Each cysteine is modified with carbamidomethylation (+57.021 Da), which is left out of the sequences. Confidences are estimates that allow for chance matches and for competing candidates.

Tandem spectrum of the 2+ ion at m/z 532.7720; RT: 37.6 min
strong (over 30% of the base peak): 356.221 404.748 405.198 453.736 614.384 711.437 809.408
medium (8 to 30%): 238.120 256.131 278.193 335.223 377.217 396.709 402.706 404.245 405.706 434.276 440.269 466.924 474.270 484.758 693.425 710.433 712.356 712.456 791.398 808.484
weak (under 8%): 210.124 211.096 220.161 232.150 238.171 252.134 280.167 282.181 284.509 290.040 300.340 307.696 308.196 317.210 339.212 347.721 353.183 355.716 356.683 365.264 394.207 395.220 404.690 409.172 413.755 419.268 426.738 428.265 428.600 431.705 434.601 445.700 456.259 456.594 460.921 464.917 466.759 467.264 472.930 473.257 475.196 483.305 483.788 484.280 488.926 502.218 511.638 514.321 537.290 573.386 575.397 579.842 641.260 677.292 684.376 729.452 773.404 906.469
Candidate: TGPPPIS[+79.9663]PSK[+4.0251] [99%]
Mods: phosphorylation on S7 and a SILAC label on K10
Calculated monoisotopic mass: 1063.5253 Da
Mass error: +3.9 ppm
Matched intensity: 62%
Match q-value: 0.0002
Protein's organism: Homo sapiens
Explained peaks: y2 at 238.17 | y3 at 335.22 | y4 at 502.22 | y6 at 712.36 | y6 2+ at 356.68 | y7 at 809.41 | y8 at 906.47 | y8 2+ at 453.74 | b3 at 256.13 | b4 at 353.18 | y2-H2O at 220.16 | y3-H2O at 317.21 | y4-H3PO4 at 404.25 | y6-H3PO4 at 614.38 | y6-H3PO4 2+ at 307.70 | y7-H3PO4 at 711.44 | y7-H2O at 791.40 | y7-H3PO4 2+ at 356.22 | y8-H3PO4 at 808.48 | y8-H3PO4 2+ at 404.75 | b3-H2O at 238.12 | parent-H3PO4 2+ at 483.79 | GPP internal at 252.13 | PPI internal at 308.20 | PPIS[+79.9663] internal at 475.20

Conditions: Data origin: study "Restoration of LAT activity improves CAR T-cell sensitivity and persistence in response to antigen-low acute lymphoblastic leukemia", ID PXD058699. The sample is from Homo sapiens. Conditions of this sample: strain: Jurkat (CD22BBz CAR clone) co-incubated with NALM6; material: cells; time: 15 min co-incubation; extract: phosphopeptides (TiO2 and Fe-NTA enrichment); fraction: high pH fraction 11. Proteins were subjected to digestion with trypsin. Instrument: Q Exactive HF-X; fragmentation: HCD.